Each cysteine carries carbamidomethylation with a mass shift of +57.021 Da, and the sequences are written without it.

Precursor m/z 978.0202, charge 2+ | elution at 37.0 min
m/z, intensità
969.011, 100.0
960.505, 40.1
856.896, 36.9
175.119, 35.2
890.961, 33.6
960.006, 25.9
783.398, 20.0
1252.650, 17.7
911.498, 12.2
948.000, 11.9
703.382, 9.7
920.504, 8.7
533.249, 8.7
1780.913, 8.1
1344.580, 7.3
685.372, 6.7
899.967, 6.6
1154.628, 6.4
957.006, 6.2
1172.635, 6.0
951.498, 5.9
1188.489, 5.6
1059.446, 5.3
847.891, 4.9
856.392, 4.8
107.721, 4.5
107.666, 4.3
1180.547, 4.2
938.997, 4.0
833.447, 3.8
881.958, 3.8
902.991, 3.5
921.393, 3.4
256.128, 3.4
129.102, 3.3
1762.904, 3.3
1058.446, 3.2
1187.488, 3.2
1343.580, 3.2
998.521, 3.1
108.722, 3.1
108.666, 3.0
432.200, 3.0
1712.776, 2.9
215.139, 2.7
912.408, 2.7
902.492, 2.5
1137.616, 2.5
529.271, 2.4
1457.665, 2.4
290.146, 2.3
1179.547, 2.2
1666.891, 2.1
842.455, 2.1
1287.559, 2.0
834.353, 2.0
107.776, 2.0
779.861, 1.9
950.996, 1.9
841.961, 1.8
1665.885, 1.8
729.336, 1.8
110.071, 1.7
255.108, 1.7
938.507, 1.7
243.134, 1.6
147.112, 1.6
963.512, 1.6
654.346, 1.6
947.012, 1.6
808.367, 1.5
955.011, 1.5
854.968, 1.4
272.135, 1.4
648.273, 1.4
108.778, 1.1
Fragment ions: y1 (175.119) | b2-NH3 (255.108) | b2 (272.135) | y2 (290.146) | y6-H2O (685.372) | y6 (703.382) | b7 (783.398) | b15²⁺ (833.447) | y15²⁺ (842.455) | b16-H2O²⁺ (881.958) | b16²⁺ (890.961) | y16-H2O²⁺ (911.498) | y16²⁺ (920.504) | precursor-H2O²⁺ (969.011) | b10 (1137.616) | y10-H2O (1154.628) | y10 (1172.635) | b11 (1252.650) | b15 (1665.885) | b15 isotope (1666.891) | b16-H2O (1762.904) | b16 (1780.913)
Proposed peptides: {"DRLVSPDLQLDASVRDR": 0.90}
Mods: none
Calculated mass: 1954.0232 Da
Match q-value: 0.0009
Protein: Titin (TTN, Q8WZ42)
Taxon: Homo sapiens

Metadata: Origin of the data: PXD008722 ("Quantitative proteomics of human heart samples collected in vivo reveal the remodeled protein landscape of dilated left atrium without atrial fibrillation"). The origin of the sample is Homo sapiens. The sample: material: right atrium biopsy; clinical group: mitral valve regurgitation; fraction: 9. The protease used was trypsin. These are HCD spectra acquired on Q Exactive.